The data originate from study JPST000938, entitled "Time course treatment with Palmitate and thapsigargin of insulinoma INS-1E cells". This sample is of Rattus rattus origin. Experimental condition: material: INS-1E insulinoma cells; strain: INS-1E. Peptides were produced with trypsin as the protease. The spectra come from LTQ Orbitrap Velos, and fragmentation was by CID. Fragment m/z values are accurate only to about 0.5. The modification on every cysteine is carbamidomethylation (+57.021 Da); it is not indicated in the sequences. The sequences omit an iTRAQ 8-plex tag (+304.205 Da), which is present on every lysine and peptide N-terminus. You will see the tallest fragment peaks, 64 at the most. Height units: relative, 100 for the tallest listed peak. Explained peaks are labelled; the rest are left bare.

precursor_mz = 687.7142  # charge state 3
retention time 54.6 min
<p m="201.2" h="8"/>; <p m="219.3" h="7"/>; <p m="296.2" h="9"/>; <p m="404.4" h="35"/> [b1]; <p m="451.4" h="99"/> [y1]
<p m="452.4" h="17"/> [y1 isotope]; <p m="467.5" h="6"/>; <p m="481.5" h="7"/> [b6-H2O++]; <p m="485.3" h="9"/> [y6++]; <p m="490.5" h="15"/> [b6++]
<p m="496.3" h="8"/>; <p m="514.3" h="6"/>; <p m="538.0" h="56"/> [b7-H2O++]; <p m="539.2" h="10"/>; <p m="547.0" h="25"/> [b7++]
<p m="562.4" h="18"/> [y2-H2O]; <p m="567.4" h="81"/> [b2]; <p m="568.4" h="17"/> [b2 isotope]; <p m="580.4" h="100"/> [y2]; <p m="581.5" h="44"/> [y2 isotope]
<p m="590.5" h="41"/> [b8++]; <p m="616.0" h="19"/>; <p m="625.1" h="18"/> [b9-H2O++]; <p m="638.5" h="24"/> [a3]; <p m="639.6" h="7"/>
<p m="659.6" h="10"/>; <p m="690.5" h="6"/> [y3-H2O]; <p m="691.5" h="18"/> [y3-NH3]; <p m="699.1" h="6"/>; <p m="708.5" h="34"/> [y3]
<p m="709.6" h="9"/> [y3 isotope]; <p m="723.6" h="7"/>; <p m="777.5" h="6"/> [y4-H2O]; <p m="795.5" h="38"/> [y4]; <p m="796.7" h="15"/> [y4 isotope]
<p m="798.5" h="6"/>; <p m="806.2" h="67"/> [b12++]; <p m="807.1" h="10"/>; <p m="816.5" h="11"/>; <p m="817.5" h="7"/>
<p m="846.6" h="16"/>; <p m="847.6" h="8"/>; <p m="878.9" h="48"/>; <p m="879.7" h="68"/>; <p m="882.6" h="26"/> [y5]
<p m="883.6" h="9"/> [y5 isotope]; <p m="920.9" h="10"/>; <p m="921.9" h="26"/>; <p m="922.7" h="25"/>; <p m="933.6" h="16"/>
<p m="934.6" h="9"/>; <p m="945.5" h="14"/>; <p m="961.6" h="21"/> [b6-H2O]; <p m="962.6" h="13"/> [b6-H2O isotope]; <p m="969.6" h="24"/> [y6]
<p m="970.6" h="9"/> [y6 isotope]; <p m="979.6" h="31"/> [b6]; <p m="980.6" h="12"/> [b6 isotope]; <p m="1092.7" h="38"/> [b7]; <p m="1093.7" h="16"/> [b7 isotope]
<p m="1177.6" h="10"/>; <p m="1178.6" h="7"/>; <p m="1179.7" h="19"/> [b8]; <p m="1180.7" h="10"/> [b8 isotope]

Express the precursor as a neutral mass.
Evaluating 3 × (m/z − 1.00728) gives 2060.121 Da.

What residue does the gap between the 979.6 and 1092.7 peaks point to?
The gap comes to 113.1. The residue that fits is leucine or isoleucine (L/I), residue mass 113.1.

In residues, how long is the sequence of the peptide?
The peptide is 13 residues long.

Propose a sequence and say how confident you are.
VYVPDTLSSSQEK, 99%

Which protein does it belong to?
Kinesin family member 20B (Kif20b, A0A8I6AFD4, Rattus norvegicus), residues 478 to 490; the same sequence is also encoded elsewhere (other genes: 1).